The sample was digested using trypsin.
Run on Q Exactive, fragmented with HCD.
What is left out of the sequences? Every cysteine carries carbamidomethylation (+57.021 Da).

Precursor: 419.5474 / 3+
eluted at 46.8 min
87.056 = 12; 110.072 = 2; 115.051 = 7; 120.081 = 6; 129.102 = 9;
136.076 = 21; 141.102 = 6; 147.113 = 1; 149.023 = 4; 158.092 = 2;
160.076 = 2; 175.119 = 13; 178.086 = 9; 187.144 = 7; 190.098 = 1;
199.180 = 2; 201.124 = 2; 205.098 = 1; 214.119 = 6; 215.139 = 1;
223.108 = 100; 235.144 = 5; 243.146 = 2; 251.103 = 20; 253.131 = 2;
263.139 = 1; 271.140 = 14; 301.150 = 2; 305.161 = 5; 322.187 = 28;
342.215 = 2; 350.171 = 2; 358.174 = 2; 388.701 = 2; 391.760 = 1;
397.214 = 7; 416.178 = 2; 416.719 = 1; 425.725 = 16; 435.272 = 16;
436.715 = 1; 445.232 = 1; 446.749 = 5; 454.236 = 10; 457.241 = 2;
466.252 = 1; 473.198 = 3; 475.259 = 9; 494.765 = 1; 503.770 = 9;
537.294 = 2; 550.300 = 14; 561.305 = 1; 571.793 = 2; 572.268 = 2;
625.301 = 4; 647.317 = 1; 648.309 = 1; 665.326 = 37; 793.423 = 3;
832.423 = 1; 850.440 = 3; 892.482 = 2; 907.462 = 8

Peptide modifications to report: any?
Yes: a diglycine remnant of ubiquitin on K4.

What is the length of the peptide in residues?
It has 9 residues.

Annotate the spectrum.
120.08 -> immonium F, 136.08 -> immonium Y, 158.09 -> y1-NH3, 175.12 -> y1, 223.11 -> a2, 235.14 -> int(YV-CO), 251.10 -> b2, 263.14 -> int(YV), 305.16 -> y2-NH3, 322.19 -> y2, 342.22 -> int(VK[+114.0429]), 350.17 -> b3, 358.17 -> int(K[+114.0429]D), 435.27 -> y3, 445.23 -> y6-H2O(2+), 454.24 -> y6(2+), 457.24 -> int(VK[+114.0429]D), 473.20 -> int(K[+114.0429]DD), 494.77 -> y7-H2O(2+), 503.77 -> y7(2+), 550.30 -> y4, 572.27 -> int(VK[+114.0429]DD), 647.32 -> y5-H2O, 665.33 -> y5, 907.46 -> y6

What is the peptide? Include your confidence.
1) SYVK[+114.0429]DDIFR, 0.99

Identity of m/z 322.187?
Ion y2 is the peak at m/z 322.187: the last 2 residues (FR), charge 1+.

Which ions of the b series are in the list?
b2 and b3.

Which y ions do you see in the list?
y1, y2, y3, y4, y5, y6 and y7.